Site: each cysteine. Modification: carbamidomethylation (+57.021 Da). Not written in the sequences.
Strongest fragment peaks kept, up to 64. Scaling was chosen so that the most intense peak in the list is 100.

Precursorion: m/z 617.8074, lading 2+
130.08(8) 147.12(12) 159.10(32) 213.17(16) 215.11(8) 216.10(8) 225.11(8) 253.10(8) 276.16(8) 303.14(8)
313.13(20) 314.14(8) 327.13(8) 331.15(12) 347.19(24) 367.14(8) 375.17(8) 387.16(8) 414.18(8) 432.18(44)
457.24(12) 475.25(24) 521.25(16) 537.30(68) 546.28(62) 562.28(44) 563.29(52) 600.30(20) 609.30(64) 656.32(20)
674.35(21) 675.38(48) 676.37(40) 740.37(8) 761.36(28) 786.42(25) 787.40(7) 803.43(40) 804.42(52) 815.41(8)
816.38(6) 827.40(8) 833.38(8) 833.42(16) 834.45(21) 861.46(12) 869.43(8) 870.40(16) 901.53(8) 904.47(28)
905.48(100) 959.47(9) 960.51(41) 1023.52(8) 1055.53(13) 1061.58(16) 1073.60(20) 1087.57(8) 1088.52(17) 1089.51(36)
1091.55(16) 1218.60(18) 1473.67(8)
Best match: GSWTQLSQAEK [0.99]
Modified residues: none | Formula: C53H83N15O19 | Calculated monoisotopic mass: 1233.5990 Da | Precursor error: +1.0 ppm | Bond coverage: 8 of 10 | Protein: Cytochrome c oxidase subunit 4 isoform 2, mitochondrial (Cox4i2, Q91W29) | Position in protein: 71-81 | Measured neutral mass: 1233.600 Da
Ions assigned:
130.08(8) [unknown] 147.12(12) [unknown] 159.10(32) [unknown] 213.17(16) [unknown] 215.11(8) [unknown] 216.10(8) [unknown] 225.11(8) [unknown] 253.10(8) [unknown] 276.16(8) [y2+] 303.14(8) [unknown]
313.13(20) [b3-H2O+] 314.14(8) [unknown] 327.13(8) [unknown] 331.15(12) [unknown] 347.19(24) [y3+] 367.14(8) [unknown] 375.17(8) [int SWT] 387.16(8) [unknown] 414.18(8) [b4-H2O+] 432.18(44) [b4+]
457.24(12) [y4-H2O+] 475.25(24) [y4+] 521.25(16) [unknown] 537.30(68) [unknown] 546.28(62) [unknown] 562.28(44) [y5+] 563.29(52) [unknown] 600.30(20) [unknown] 609.30(64) [precursor-NH3++] 656.32(20) [unknown]
674.35(21) [unknown] 675.38(48) [y6+] 676.37(40) [unknown] 740.37(8) [unknown] 761.36(28) [unknown] 786.42(25) [y7-NH3+] 787.40(7) [unknown] 803.43(40) [y7+] 804.42(52) [unknown] 815.41(8) [unknown]
816.38(6) [unknown] 827.40(8) [unknown] 833.38(8) [unknown] 833.42(16) [unknown] 834.45(21) [unknown] 861.46(12) [unknown] 869.43(8) [unknown] 870.40(16) [b8-H2O+] 901.53(8) [unknown] 904.47(28) [y8+]
905.48(100) [unknown] 959.47(9) [b9+] 960.51(41) [unknown] 1023.52(8) [unknown] 1055.53(13) [unknown] 1061.58(16) [unknown] 1073.60(20) [unknown] 1087.57(8) [unknown] 1088.52(17) [b10+] 1089.51(36) [unknown]
1091.55(16) [unknown] 1218.60(18) [unknown] 1473.67(8) [unknown]

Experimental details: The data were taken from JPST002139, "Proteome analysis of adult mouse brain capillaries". Material from Mus musculus was analysed. Sample details: time: adult. Enzyme: trypsin. Recorded on TripleTOF 5600.